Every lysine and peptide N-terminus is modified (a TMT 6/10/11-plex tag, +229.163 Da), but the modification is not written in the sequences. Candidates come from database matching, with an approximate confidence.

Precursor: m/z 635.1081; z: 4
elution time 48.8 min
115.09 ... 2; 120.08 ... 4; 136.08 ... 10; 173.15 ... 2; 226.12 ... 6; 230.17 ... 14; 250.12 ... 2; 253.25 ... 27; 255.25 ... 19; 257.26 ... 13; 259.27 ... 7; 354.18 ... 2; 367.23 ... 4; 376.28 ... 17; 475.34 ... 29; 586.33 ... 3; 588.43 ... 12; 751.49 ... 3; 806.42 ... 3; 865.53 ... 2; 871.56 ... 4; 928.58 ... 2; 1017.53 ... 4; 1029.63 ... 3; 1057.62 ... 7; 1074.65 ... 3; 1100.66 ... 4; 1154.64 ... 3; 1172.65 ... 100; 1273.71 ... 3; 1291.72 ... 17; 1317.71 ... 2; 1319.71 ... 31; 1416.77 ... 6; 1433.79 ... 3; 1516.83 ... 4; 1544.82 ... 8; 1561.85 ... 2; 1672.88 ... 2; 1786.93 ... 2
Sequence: HFKGEDFPQQNYIVK
Confidence in the match: very strong
Modifications: only the fixed ones | Calculated mass: 2536.4047 Da | Matched intensity: 75% | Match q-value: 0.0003 | Source protein: Formate dehydrogenase, mitochondrial (KIW84_011478, A0A9D5BF11) | Position in protein: 353-367 | Order not fixed by the main ion series: F2-K3
Assigned peaks:
115.09 ... 2 "?"; 120.08 ... 4 "immonium F"; 136.08 ... 10 "immonium Y"; 173.15 ... 2 "?"; 226.12 ... 6 "PQ internal"; 230.17 ... 14 "intact tag"; 250.12 ... 2 "?"; 253.25 ... 27 "?"; 255.25 ... 19 "?"; 257.26 ... 13 "?"; 259.27 ... 7 "?"; 354.18 ... 2 "PQQ internal"; 367.23 ... 4 "b1"; 376.28 ... 17 "y1"; 475.34 ... 29 "y2"; 586.33 ... 3 "?"; 588.43 ... 12 "y3"; 751.49 ... 3 "y4"; 806.42 ... 3 "?"; 865.53 ... 2 "y5"; 871.56 ... 4 "b3"; 928.58 ... 2 "b4"; 1017.53 ... 4 "?"; 1029.63 ... 3 "a5"; 1057.62 ... 7 "b5"; 1074.65 ... 3 "?"; 1100.66 ... 4 "?"; 1154.64 ... 3 "b6-H2O"; 1172.65 ... 100 "b6"; 1273.71 ... 3 "?"; 1291.72 ... 17 "a7"; 1317.71 ... 2 "?"; 1319.71 ... 31 "b7"; 1416.77 ... 6 "b8"; 1433.79 ... 3 "?"; 1516.83 ... 4 "a9"; 1544.82 ... 8 "b9"; 1561.85 ... 2 "?"; 1672.88 ... 2 "b10"; 1786.93 ... 2 "b11"

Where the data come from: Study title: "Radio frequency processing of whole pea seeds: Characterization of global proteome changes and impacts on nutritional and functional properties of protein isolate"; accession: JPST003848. The sample is from Lathyrus oleraceus subsp. oleraceus. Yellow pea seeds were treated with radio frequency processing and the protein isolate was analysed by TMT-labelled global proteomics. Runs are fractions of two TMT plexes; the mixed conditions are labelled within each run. Protease for the digest: trypsin. MS used: Q Exactive.